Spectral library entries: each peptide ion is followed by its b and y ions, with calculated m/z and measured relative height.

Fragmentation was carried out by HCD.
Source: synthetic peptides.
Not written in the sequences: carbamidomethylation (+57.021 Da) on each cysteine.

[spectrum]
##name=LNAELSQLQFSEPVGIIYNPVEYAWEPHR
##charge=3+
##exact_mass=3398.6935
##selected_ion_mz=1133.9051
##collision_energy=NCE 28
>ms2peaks
175.119 14 = y(1)
228.134 33 = b(2)
299.171 24 = b(3)
312.178 3 = y(2)
409.231 100 = y(3)
428.214 56 = b(4)
479.730 1 = y(7)^2
538.273 38 = y(4)
541.298 26 = b(5)
544.251 2 = y(8)^2
593.786 1 = y(9)^2
628.330 9 = b(6)
642.312 55 = y(10)^2
699.333 21 = y(11)^2
724.353 32 = y(5)
756.389 22 = b(7)
780.865 11 = y(12)^2
795.390 30 = y(6)
837.407 14 = y(13)^2
869.473 24 = b(8)
893.949 1 = y(14)^2
922.460 8 = y(15)^2
958.453 33 = y(7)
997.531 16 = b(9)
1020.521 36 = y(17)^2
1085.042 5 = y(18)^2
1087.496 26 = y(8)
1128.558 13 = y(19)^2
1144.600 15 = b(10)
1186.564 10 = y(9)
1202.092 13 = y(20)^2
1231.632 5 = b(11)
1266.121 13 = y(21)^2
1283.617 79 = y(10)
1322.663 13 = y(22)^2
1360.674 16 = b(12)
1386.693 4 = y(23)^2
1397.660 33 = y(11)
1430.209 11 = y(24)^2
1486.751 5 = y(25)^2
1551.272 1 = y(26)^2
1556.796 4 = b(14)
1560.723 27 = y(12)
1586.791 1 = y(27)^2
1613.817 5 = b(15)
1673.807 15 = y(13)
1726.901 3 = b(16)
1786.891 2 = y(14)
1843.913 3 = y(15)

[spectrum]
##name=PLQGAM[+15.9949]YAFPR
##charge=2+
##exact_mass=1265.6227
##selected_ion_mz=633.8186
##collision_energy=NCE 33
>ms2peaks
175.119 28 = y(1)
211.144 100 = b(2)
272.172 56 = y(2)
327.174 5 = y(5)^2
339.203 60 = b(3)
396.224 10 = b(4)
419.240 43 = y(3)
436.210 4 = y(7)^2
467.261 9 = b(5)
490.277 38 = y(4)
528.750 18 = y(9)^2
585.292 10 = y(10)^2
614.297 5 = b(6)
653.341 38 = y(5)
800.376 18 = y(6)
871.413 14 = y(7)
928.435 92 = y(8)
1056.493 74 = y(9)
1169.577 15 = y(10)

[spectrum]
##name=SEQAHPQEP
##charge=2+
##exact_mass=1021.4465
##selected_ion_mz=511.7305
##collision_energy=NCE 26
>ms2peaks
116.071 78 = y(1)
217.082 33 = b(2)
454.199 20 = b(8)^2
553.237 20 = b(5)
678.321 20 = y(6)
806.379 29 = y(7)
907.390 100 = b(8)

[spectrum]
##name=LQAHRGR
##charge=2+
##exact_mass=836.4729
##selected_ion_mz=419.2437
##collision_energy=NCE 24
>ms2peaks
175.119 93 = y(1)
232.140 37 = y(2)
242.150 84 = b(2)
298.672 72 = y(5)^2
362.702 100 = y(6)^2
596.338 85 = y(5)
663.369 37 = b(6)

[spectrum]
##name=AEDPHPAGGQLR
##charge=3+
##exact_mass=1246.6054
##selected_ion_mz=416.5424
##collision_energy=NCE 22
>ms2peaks
175.119 3 = y(1)
201.087 34 = b(2)
316.114 10 = b(3)
349.701 12 = y(7)^2
418.230 45 = y(8)^2
466.757 100 = y(9)^2
524.270 52 = y(10)^2
530.305 5 = y(5)
550.226 2 = b(5)
588.791 33 = y(11)^2
601.342 5 = y(6)
698.394 56 = y(7)